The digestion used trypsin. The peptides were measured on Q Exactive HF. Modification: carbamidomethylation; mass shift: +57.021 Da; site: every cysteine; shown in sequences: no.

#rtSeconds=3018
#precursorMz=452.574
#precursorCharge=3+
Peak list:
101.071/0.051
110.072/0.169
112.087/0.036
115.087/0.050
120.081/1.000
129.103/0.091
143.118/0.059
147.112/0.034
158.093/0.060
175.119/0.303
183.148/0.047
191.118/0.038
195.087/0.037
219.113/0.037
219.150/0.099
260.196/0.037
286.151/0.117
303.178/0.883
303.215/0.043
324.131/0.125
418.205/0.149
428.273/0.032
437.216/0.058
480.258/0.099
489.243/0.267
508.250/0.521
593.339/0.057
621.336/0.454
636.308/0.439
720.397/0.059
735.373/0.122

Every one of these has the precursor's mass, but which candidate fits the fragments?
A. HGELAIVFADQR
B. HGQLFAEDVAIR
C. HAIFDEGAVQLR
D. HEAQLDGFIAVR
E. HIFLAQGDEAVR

Selected: A, HGELAIVFADQR. Matched b and y ions: 13 for A, 2 for B, 1 for C, 1 for D and 1 for E.

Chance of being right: 99%
Assignments: 101.071 is immonium Q; 110.072 is immonium H; 112.087 is immonium R-NH3; 120.081 is immonium F; 158.093 is y1-NH3+; 175.119 is y1+; 195.087 is b2+; 219.113 is b4++; 286.151 is y2-NH3+; 303.178 is y2+; 324.131 is b3+; 418.205 is y3+; 437.216 is b4+; 480.258 is a5+; 489.243 is y4+; 508.250 is b5+; 593.339 is a6+; 621.336 is b6+; 636.308 is y5+; 720.397 is b7+; 735.373 is y6+